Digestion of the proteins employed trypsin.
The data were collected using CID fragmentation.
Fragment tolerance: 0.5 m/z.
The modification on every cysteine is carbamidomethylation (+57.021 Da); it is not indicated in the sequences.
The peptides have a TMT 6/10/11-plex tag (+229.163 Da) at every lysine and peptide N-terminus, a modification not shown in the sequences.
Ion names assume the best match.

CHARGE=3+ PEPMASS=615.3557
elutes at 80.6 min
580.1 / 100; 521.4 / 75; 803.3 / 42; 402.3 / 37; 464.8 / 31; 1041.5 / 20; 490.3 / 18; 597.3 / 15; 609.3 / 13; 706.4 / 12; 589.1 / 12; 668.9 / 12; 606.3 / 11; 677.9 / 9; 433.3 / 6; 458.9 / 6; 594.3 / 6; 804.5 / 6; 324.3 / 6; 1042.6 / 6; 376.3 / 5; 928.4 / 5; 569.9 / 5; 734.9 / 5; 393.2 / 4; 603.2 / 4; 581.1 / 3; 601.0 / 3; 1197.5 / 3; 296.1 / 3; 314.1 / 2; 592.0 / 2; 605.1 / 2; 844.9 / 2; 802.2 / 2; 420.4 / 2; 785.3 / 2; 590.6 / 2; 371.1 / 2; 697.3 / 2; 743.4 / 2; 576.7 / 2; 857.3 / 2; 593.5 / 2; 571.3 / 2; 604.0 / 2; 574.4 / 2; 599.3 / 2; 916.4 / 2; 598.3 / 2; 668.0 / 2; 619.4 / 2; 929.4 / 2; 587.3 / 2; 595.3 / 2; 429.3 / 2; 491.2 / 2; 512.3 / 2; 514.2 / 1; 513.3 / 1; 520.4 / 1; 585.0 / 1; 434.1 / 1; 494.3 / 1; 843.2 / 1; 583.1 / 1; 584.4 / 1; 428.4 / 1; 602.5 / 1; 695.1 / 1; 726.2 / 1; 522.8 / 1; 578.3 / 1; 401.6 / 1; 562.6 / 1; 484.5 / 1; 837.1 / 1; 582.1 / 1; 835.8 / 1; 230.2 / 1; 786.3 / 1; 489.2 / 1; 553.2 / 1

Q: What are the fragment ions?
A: y1 at 376.3, y2 at 433.3, y3 at 490.3, y5 at 706.4, y6 at 803.3, y7^2 at 458.9, b2 at 402.3, b8 at 928.4, b8^2 at 464.8, b9 at 1041.5, b9^2 at 521.4, b10^2 at 569.9, b12^2 at 677.9, b14^2 at 734.9, y6-H2O at 785.3, b7-H2O^2 at 420.4, b12-H2O^2 at 668.9, precursor-H2O^3 at 609.3, y2 M+1 at 434.1, y3 M+1 at 491.2, y6-H2O M+1 at 786.3, b8 M+1 at 929.4, b9 M+1 at 1042.6

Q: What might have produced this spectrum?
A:
1) ATSGPTLALPSEGGK 99%

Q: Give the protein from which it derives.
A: Potassium channel subfamily T member 2 (Kcnt2, D3Z649), residues 608 to 622.

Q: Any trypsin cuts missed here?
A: None present.

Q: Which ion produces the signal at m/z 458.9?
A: What appears at m/z 458.9 is y7^2, namely the last 7 residues (LPSEGGK), charge 2+.

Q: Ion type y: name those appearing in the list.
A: y1, y2, y3, y5, y6 and y7.